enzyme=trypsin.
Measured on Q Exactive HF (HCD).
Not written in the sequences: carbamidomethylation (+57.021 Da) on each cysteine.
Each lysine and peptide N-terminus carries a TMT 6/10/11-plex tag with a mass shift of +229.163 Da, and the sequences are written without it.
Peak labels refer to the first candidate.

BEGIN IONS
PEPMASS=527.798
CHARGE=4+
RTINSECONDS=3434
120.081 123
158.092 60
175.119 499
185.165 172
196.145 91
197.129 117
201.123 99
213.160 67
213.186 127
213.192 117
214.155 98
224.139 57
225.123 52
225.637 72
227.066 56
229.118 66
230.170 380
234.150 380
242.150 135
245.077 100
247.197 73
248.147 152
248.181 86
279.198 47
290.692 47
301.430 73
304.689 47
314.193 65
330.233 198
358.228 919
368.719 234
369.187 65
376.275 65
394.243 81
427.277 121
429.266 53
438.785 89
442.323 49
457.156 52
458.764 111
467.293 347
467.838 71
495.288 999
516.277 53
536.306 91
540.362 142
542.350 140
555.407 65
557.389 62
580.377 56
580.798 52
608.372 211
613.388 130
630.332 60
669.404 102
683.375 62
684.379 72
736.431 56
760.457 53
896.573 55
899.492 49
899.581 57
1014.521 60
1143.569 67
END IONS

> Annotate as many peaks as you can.
y1 +R (175.119); y4 +LLR (557.389); y4++ (279.198); y6++ +TE (394.243); y7++ +E (458.764); y8++ +D (516.277); y9++ +E (580.798); y10++ +V (630.332); b1 +Q (358.228); b2 +H (495.288); b2++ (248.147); b3 +L (608.372); b3++ (304.689); b4 +Q (736.431); b4++ (368.719); y1-NH3 (158.092); y2-NH3 (314.193); y3-NH3 (427.277); y4-NH3 (540.362); y5-NH3 (669.404); y7-NH3 (899.492); y8-NH3 (1014.521); y9-NH3 (1143.569); a1 (330.233); a2 (467.293); a3 (580.377); int. LV-CO (185.165); int. VE-CO (201.123); int. LV (213.160); int. LQ-CO (214.155); int. ED-H2O (227.066); int. VE (229.118); int. LQ (242.150); int. ED (245.077); intact tag (230.170)

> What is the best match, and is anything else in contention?
1) QHLQLVEDETELLRR (99%)
Likely also present: QALAFHFCK, charge 3, m/z 527.30; its peaks: y1 (376.275); b2 (429.266); y2 (536.306); b3 (542.350); b4 (613.388); y3 (683.375); b5 (760.457)